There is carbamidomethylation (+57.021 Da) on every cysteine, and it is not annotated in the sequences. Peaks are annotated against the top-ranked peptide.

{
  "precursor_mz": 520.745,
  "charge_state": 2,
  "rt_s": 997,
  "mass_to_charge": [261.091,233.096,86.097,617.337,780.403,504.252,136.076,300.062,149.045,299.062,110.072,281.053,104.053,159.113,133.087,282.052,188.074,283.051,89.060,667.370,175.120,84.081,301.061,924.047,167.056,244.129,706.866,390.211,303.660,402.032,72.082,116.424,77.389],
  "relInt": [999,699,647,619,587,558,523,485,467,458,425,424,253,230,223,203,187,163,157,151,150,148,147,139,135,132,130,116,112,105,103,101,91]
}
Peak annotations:
175.120  y1
390.211  y3
504.252  y4
617.337  y5
780.403  y6
261.091  b2
233.096  a2
86.097  imm L/I
104.053  imm M
136.076  imm Y
Top candidate: MEYLNQSR (99%)
Modified residues: none; Formula: C43H69N13O15S; Explained intensity: 51%; From protein: Elongation factor 4 (lepA, O25122); Protein positions: 438-445; Organism: Helicobacter pylori; Precursor neutral mass: 1039.475 Da; Order taken from the database: M1-E2, Q6-S7

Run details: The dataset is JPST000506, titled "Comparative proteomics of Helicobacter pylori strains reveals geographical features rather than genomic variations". The sample: organism: Helicobacter pylori. For digestion, trypsin was used.